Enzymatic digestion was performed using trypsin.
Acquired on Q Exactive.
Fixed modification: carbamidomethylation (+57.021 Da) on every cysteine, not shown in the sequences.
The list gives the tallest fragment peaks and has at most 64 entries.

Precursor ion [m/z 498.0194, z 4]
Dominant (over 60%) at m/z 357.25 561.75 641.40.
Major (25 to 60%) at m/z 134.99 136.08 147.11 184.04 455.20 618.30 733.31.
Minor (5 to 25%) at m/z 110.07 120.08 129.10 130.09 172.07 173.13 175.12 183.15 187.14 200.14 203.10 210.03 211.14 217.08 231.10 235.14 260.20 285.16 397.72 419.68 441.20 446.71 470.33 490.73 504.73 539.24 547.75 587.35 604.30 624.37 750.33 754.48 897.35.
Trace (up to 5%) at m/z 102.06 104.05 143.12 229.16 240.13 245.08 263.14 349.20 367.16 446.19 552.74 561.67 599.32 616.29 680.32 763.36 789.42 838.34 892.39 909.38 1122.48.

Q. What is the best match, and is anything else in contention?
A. TEEFHGHAVNLLGNLPLK 0.99

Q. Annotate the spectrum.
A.
ion	m/z
E immonium	102.06
H immonium	110.07
F immonium	120.08
y1-H2O+	129.10
y1-NH3+	130.09
y1+	147.11
int. GN	172.07
int. LP-CO	183.15
a2+	203.10
int. LP	211.14
b2+	231.10
y2+	260.20
int. AVN	285.16
y3+	357.25
b7++	419.68
b8-H2O++	446.19
b8++	455.20
y4+	470.33
b9++	504.73
b10-H2O++	552.74
b10++	561.75
b11++	618.30
y6-NH3+	624.37
y6+	641.40
y7+	754.48
b8+	909.38

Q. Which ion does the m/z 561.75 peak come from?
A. m/z 561.75, ion b10++, the first 10 residues (TEEFHGHAVN), charge 2+.